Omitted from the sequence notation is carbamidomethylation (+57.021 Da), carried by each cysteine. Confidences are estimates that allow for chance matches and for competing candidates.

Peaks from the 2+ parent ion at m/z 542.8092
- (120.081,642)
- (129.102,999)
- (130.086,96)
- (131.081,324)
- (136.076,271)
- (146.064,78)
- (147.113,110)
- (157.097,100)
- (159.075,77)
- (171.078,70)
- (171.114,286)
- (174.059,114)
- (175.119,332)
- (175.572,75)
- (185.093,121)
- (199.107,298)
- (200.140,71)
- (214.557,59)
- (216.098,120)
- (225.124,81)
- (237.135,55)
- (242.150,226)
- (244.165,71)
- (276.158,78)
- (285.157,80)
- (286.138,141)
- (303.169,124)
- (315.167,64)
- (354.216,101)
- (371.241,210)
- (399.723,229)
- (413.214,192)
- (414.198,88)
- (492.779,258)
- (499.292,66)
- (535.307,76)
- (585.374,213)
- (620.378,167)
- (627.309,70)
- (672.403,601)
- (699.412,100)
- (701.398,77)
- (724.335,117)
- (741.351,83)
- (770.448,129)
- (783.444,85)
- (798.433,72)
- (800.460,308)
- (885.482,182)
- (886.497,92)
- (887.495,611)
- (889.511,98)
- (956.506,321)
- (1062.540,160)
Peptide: KADASINLPR (probable, 90%)
Modifications: none
Formula: C46H81N15O15
Monoisotopic mass: 1083.6037 Da
Matched intensity: 13%
Explained peaks:
mz,ion
175.119,y1
200.140,b2
315.167,b3
499.292,y4
699.412,y6
770.448,y7
885.482,y8
956.506,y9

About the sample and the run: Digestion of the proteins employed trypsin. Instrument for these spectra: Q Exactive HF.